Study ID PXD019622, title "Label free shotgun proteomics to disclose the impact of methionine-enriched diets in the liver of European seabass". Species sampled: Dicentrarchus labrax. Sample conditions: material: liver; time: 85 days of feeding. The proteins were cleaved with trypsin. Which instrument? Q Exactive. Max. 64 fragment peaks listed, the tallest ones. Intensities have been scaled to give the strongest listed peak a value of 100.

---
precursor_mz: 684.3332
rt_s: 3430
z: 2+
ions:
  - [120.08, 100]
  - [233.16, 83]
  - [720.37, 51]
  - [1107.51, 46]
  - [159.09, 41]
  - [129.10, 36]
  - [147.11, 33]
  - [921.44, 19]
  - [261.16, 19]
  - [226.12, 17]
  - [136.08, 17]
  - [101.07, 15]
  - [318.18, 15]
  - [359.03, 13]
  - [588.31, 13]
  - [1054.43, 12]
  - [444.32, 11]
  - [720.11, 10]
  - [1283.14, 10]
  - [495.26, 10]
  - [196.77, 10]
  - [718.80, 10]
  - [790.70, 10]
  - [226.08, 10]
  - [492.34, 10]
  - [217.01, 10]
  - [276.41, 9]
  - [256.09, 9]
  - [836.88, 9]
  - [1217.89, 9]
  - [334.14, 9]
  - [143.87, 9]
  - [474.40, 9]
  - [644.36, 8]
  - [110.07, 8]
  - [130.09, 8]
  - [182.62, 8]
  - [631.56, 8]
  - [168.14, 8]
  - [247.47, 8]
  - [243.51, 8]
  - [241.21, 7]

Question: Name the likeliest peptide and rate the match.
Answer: {"LFGESNPQSFNK": "firm, 99%"}

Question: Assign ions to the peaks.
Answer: 101.07 -> imm. Q, 120.08 -> imm. F, 129.10 -> y1-H2O, 130.09 -> y1-NH3, 147.11 -> y1, 226.12 -> int PQ, 233.16 -> a2, 261.16 -> b2, 318.18 -> b3, 334.14 -> int FGE, 495.26 -> y4, 720.37 -> y6, 921.44 -> y8, 1107.51 -> b10

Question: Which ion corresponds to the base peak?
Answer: m/z 120.08 is assigned as imm. F, that is, the immonium ion of phenylalanine.

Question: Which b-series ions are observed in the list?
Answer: b2, b3 and b10.

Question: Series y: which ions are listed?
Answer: y1, y4, y6 and y8.

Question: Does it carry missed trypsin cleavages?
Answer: Missed sites: 0.